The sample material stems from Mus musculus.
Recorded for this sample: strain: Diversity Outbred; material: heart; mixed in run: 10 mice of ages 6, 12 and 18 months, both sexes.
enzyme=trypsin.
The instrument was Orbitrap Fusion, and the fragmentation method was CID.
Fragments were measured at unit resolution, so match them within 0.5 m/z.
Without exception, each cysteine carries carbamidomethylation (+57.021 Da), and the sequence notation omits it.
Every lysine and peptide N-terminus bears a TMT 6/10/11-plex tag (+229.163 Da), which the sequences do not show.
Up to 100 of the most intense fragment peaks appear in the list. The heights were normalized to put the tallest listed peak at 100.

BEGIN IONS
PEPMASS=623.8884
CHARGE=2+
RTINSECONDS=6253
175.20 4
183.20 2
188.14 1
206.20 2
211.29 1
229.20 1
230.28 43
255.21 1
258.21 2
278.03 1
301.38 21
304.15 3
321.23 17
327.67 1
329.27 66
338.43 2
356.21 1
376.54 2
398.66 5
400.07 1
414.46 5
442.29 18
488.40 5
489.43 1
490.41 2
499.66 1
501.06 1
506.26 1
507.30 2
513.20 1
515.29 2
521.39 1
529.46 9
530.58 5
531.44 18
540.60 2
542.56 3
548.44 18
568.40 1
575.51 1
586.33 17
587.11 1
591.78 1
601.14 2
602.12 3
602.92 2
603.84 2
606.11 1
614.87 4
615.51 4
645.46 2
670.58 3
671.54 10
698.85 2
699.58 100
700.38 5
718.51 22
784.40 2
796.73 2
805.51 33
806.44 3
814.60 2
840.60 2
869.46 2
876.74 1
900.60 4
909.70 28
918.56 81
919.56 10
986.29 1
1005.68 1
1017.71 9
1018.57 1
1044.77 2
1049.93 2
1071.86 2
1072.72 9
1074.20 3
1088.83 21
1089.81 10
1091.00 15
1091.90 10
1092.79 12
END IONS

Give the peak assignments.
175.20 = y1 +R | 548.44 = y4 +PIY | 718.51 = y6 +GI | 805.51 = y7 +S | 918.56 = y8 +I | 329.27 = b1 +V | 442.29 = b2 +I | 529.46 = b3 +S | 586.33 = b4 +G | 699.58 = b5 +I | 796.73 = b6 +P | 909.70 = b7 +I | 1072.72 = b8 +Y | 321.23 = y2-NH3 | 531.44 = y4-NH3 | 900.60 = y8-H2O | 301.38 = a1 | 414.46 = a2 | 671.54 = a5 | 614.87 = precursor-H2O^2+ | 700.38 = b5 iso1 | 806.44 = y7 iso1 | 919.56 = y8 iso1

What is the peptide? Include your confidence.
  VISGIPIYR (0.99)

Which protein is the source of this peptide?
2-oxoisovalerate dehydrogenase subunit alpha, mitochondrial (Bckdha, P50136), residues 69 to 77.

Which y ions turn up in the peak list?
y1, y4, y6, y7 and y8.

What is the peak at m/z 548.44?
The peak at m/z 548.44 belongs to y4, i.e. the last 4 residues (PIYR), charge 1+.